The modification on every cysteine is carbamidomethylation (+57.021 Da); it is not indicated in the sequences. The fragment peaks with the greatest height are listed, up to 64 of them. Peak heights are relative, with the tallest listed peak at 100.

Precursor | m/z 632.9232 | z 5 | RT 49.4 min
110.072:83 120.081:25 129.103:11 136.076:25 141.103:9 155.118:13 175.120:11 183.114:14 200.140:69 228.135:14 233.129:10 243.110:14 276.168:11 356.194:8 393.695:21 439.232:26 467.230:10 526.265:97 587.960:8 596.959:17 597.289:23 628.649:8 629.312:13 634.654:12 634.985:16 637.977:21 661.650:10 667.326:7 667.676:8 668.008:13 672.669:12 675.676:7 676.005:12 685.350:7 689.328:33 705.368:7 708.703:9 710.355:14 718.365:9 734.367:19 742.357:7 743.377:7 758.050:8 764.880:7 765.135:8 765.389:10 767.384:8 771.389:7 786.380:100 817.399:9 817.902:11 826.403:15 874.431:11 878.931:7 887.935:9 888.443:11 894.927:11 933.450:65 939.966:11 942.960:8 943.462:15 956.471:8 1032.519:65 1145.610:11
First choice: NINQIKAYISMHSYSQHIVFPYSYTR
Match confidence: very high, 98%
Could also be: none in contention
Modified residues: none | Error: +6.2 ppm | Intensity explained: 65% | Cleavages seen: 14 of 25 | Source protein: Carboxypeptidase B2 (CPB2, Q96IY4) | Position in protein: 299-324 | Observed mass: 3159.580 Da | Order not shown by the fragments: N1-I2, N3-K6, A7-M11, S13-Q16
Labelled peaks:
mz,ion
175.120,y1
276.168,y2
439.232,y3
526.265,y4
689.328,y5
786.380,y6
393.695,y6²⁺
933.450,y7
467.230,y7²⁺
1032.519,y8
874.431,y14²⁺
942.960,y15²⁺
817.399,y20³⁺
228.135,b2
939.966,b16²⁺
672.669,b17³⁺
710.355,b18³⁺
743.377,b19³⁺
200.140,a2
243.110,int NQ
356.194,int INQ
110.072,imm H
120.081,imm F
136.076,imm Y
943.462,y15²⁺ 13C

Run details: Species: Homo sapiens. Digestion enzyme: trypsin. Fragmented using HCD.